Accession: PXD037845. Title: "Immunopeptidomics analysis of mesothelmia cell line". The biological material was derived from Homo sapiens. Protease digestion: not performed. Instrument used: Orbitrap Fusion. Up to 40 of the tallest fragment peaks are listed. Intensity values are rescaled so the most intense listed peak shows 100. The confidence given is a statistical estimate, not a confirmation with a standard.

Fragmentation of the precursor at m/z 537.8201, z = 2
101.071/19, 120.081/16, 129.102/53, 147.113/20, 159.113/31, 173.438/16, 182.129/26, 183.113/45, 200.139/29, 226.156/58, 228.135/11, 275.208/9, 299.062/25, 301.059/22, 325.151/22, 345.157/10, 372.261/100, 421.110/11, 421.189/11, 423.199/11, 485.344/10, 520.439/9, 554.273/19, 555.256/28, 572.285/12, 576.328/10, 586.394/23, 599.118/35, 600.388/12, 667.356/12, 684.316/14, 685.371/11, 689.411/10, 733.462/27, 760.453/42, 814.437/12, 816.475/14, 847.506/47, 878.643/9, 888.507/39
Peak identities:
y1 +K: 147.113
y2 +K: 275.208
y3 +P: 372.261
y4 +L: 485.344
y5 +T: 586.394
y6 +F: 733.462
y7 +N: 847.506
b2 +QV: 228.135
y1-H2O: 129.102
b3-NH3: 325.151
b5-H2O: 572.285
b6-H2O: 685.371
a1: 101.071
a2: 200.139
imm F: 120.081
Leading candidate: QVNFTLPKK
ID confidence: secure
PTMs: none
Molecular formula: C50H83N13O13
Theoretical neutral mass: 1073.6233 Da
Mass error: +2.2 ppm
Intensity explained: 44%
Cleavages seen: 7 of 8
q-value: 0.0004
Species: Homo sapiens
Residues the ladder does not order: Q1-V2